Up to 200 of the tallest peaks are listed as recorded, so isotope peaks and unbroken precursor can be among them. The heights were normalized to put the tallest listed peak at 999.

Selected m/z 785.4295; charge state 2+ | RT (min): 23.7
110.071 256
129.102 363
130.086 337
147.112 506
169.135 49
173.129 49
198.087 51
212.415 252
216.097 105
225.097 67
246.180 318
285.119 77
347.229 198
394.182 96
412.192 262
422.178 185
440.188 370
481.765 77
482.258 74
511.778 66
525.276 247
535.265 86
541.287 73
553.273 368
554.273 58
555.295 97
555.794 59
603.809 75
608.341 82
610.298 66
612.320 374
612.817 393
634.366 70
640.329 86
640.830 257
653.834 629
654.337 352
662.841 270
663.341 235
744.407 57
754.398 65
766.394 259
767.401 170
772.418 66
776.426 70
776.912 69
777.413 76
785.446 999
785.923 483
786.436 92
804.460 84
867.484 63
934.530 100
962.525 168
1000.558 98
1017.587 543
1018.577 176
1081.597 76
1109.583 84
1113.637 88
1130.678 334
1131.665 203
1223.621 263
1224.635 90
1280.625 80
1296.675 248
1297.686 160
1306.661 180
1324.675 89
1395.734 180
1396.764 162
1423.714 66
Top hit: GGTSHLGRPVFNTVK
Estimated probability: 99%
Runners-up: none in contention
Molecular formula: C69H112N22O20 | Monoisotopic mass: 1568.8423 Da | Precursor mass error: +1.4 ppm | Cleavages seen: 11 of 14 | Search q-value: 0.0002 | Precursor neutral mass: 1568.844 Da
Ions assigned:
- 110.071: imm(H)
- 129.102: y1-H2O
- 130.086: y1-NH3
- 147.112: y1
- 198.087: b3-H2O
- 216.097: b3
- 225.097: internal SH
- 246.180: y2
- 285.119: b4-H2O
- 347.229: y3
- 412.192: a5
- 422.178: b5-H2O
- 440.188: b5
- 481.765: b10++
- 525.276: a6
- 535.265: b6-H2O
- 553.273: b6
- 554.273: b6 iso1
- 555.295: b11++
- 555.794: b11++ iso1
- 603.809: b12-NH3++
- 608.341: y5
- 610.298: b7
- 612.320: b12++
- 612.817: b12++ iso1
- 634.366: y11++
- 653.834: b13-H2O++
- 654.337: b13-H2O++ iso1
- 662.841: b13++
- 663.341: b13++ iso1
- 766.394: b8
- 767.401: b8 iso1
- 776.426: p-H2O++
- 776.912: p-NH3++
- 777.413: p-NH3++ iso1
- 804.460: y7
- 962.525: b10
- 1000.558: y9-NH3
- 1017.587: y9
- 1109.583: b11
- 1113.637: y10-NH3
- 1223.621: b12
- 1224.635: b12 iso1
- 1296.675: a13
- 1297.686: a13 iso1
- 1306.661: b13-H2O
- 1324.675: b13

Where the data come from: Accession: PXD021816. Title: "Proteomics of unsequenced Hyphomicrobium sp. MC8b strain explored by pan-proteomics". Source organism: Hyphomicrobium sp. MC8b. Conditions of this sample: strain: MC8b; material: cells; medium: mineral minimal medium; time: exponential phase; genome: PRJEB40967. Protease used: trypsin. Acquisition instrument: Q Exactive HF.